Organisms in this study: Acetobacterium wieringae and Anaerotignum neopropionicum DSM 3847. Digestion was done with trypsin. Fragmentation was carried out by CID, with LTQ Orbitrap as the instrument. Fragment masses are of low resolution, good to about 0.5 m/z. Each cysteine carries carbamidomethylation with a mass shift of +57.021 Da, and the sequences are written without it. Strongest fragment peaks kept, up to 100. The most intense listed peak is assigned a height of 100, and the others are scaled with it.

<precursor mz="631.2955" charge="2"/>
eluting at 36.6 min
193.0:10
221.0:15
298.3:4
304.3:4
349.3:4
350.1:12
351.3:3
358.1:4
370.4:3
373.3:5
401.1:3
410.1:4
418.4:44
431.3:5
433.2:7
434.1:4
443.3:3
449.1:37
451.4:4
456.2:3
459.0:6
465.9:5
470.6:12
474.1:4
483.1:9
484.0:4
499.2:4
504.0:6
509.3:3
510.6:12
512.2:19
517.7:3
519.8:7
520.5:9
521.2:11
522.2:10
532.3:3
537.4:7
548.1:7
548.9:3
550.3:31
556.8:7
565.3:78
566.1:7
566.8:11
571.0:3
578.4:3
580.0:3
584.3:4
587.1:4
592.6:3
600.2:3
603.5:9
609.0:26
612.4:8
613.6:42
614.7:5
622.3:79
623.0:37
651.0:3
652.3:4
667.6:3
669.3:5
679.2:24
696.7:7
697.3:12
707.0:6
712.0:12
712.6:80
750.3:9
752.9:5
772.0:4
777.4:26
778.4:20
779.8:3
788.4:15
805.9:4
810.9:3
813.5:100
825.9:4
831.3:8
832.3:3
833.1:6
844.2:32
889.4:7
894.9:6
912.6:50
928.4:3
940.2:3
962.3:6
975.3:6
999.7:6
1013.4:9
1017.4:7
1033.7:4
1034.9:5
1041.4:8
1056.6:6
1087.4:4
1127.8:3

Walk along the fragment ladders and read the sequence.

Neutral mass 1260.576 Da (precursor m/z 631.2955, 2+).

From the C-terminus, the y series, with water plus one proton (19.018) as its origin:
y2 304.3: +285.3 = a gap that could be E + R, or V + W
y3 418.4: +114.1 = N
y4 565.3: +146.9 = F
y5 712.6: +147.3 = F
y6 813.5: +100.9 = T
y7 912.6: +99.1 = V
MH+ exceeds the last y ion by 349.0, corresponding to a gap that could be W + Y

b series, read from the N-terminus, starting from a proton (1.007):
b2 221.0: +220.0 = a gap that could be G + Y
b3 350.1: +129.1 = E
b4 449.1: +99.0 = V
b5 550.3: +101.2 = T
b6 697.3: +147.0 = F
b7 844.2: +146.9 = F
b9 1087.4: +243.2 = a gap that could be D + K/Q, or E + N, or G + W, or R + S
What remains between the final b ion and the whole peptide (MH+, less water)? 156.2 = R

Joining the ladders at b 1087.4 and y 304.3: 129.1 = E

Sequence with mass gaps: <gap 220.0>EVTFFNER.

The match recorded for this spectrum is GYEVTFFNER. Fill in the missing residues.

The gap of 220.0 is GY, calculated 220.085.
Its calculated mass is 1260.578 Da, and the precursor gives 1260.576.

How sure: 0.99
Fragment matches:
mz,ion
304.3,y2
418.4,y3
565.3,y4
712.6,y5
813.5,y6
912.6,y7
521.2,y8++
221.0,b2
350.1,b3
449.1,b4
550.3,b5
697.3,b6
844.2,b7
1087.4,b9
512.2,y8-H2O++
431.3,b4-H2O
532.3,b5-H2O
679.2,b6-H2O
193.0,a2
622.3,p-H2O++
351.3,b3 isotope